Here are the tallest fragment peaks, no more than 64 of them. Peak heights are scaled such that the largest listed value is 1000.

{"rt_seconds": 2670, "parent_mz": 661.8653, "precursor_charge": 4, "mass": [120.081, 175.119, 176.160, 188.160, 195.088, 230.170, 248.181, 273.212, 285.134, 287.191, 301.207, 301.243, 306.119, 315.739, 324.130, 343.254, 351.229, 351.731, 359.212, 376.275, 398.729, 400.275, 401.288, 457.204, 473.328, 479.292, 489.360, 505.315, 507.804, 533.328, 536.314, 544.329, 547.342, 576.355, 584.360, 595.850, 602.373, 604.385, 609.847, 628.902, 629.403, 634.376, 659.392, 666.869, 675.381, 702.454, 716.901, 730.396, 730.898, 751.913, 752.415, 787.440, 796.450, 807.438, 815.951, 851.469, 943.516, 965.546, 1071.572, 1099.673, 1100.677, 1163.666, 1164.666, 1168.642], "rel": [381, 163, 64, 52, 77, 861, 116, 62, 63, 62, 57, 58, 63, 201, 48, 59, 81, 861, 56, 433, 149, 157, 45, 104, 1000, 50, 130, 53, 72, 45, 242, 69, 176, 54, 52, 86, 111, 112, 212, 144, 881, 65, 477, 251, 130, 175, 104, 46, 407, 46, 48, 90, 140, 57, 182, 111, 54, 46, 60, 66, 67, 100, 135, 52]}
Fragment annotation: 376.275 y1 +K[+229.1629]; 473.328 y2 +P; 602.373 y3 +E; 659.392 y4 +G; 796.450 y5 +H; 398.729 y5^2; 943.516 y6 +F; 1071.572 y8 +GA; 702.454 b2 +[+229.1629]-K[+229.1629]D; 351.731 b2^2; 479.292 b5^2 +PSA; 507.804 b6^2 +G; 536.314 b7^2 +G; 609.847 b8^2 +F; 666.869 b9^2 +N; 730.898 b10^2 +Q; 787.440 b11^2 +L; 815.951 b12^2 +G; 851.469 b13^2 +A; 584.360 y3-H2O; 807.438 b12-NH3^2; 195.088 int. HG; 285.134 int. FH; 306.119 int. HGE-H2O; 324.130 int. HGE; 120.081 immonium F; 230.170 tag ion
Candidate sequences: {"[+229.1629]-K[+229.1629]DPSAGGFNQLGAFHGEPK[+229.1629]": "99%"}
Modifications: a TMT 6/10/11-plex tag on the N-terminus, a TMT 6/10/11-plex tag on K1 and a TMT 6/10/11-plex tag on K19
Theoretical neutral mass: 2643.4378 Da
Explained intensity: 63%
Bonds covered: 15 of 18
Observed mass: 2643.432 Da
Cleavage: one end was not made by the enzyme

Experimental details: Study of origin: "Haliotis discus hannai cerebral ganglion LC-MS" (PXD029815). Sample source (organism): Haliotis discus hannai. Conditions of this sample: run type: fraction series; material: cerebral ganglion; time of day: 00:00 (group D) and 12:00 (group L) mixed in TMT set. The digestion used trypsin. Mass spectrometer: LTQ FT. Fragmentation method: HCD.